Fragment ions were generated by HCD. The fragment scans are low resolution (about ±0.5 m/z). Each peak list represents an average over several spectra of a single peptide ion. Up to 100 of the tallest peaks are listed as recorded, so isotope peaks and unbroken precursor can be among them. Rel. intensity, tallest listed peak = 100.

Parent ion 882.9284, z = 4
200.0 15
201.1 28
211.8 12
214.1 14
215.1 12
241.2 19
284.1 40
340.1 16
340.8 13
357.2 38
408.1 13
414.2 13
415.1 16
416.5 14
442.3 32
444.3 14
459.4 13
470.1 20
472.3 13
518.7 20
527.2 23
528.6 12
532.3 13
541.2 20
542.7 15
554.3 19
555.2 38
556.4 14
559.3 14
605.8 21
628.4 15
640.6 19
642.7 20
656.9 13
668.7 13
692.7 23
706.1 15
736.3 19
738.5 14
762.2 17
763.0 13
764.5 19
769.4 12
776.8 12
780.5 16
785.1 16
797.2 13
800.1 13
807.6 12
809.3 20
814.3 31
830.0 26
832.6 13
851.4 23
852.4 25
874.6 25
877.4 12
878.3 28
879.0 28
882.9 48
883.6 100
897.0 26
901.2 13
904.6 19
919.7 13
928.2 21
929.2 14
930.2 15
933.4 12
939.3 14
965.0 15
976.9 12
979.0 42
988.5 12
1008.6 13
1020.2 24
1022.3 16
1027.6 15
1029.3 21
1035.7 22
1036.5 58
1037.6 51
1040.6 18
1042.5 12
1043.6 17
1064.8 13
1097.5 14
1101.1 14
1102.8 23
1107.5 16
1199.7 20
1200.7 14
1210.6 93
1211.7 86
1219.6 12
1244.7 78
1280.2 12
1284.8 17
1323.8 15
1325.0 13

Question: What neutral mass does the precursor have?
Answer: 3527.684 Da, where the mass equals 4 times (m/z − 1.00728).

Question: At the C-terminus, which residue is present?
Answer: Arginine [R].

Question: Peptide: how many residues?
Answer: Number of residues: 31.

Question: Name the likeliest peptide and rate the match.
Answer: DIQLASGDLEPWFTTVENEVTFPHAEVEQAR
Conf.: 99%

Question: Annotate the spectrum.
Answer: a2 201.1, b3 357.2, b5 541.2, b6 628.4, y16²⁺ 928.2, y8 939.3, y18²⁺ 1029.3, y9 1036.5, b10 1042.5, y19²⁺ 1102.8, y11 1284.8

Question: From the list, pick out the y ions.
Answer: y8, y9, y11, y16, y18 and y19.

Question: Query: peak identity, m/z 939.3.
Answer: What appears at m/z 939.3 is y8, namely the last 8 residues (HAEVEQAR), charge 1+.